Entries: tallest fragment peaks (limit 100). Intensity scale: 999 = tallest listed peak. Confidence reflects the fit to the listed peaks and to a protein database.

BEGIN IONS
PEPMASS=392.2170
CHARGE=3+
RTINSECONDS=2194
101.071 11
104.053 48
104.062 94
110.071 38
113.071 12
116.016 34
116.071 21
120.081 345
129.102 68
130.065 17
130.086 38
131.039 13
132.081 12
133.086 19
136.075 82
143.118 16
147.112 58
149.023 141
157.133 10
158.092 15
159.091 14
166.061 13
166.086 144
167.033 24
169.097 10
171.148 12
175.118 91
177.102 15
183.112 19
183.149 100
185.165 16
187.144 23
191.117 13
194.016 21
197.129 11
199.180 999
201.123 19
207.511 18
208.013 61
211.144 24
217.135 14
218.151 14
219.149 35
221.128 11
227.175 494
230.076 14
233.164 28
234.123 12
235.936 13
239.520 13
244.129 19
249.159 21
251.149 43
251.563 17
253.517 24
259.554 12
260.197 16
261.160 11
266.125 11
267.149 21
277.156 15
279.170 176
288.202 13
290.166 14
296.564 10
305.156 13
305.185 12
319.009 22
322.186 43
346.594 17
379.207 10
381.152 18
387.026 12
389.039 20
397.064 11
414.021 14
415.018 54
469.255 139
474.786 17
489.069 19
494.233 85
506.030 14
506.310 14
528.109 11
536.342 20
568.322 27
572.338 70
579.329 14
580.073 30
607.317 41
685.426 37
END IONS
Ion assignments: 101.071 -> Imm-Q; 110.071 -> Imm-H; 120.081 -> Imm-F; 158.092 -> y1-NH3; 175.118 -> y1; 251.149 -> b2; 305.156 -> y2-NH3; 322.186 -> y2; 379.207 -> b3; 469.255 -> y3; 494.233 -> b4; 568.322 -> y4; 607.317 -> b5
Likeliest peptide: IHQDLVFFR - almost certain, 99%
Elemental formula: C56H83N15O13 | Theoretical neutral mass: 1173.6295 Da | Matched intensity: 20% | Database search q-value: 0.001 | Order not fixed by the main ion series: I1-H2

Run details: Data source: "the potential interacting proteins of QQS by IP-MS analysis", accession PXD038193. The sample analysed here came from Arabidopsis thaliana. Sample conditions: material: anthers; time: flower stage 12-15; genotype: QQS overexpression (35S:QQS-Flag); extract: anti-FLAG immunoprecipitation. Proteolysis was carried out with trypsin. Peptides were fragmented with HCD and the spectra were recorded on LTQ.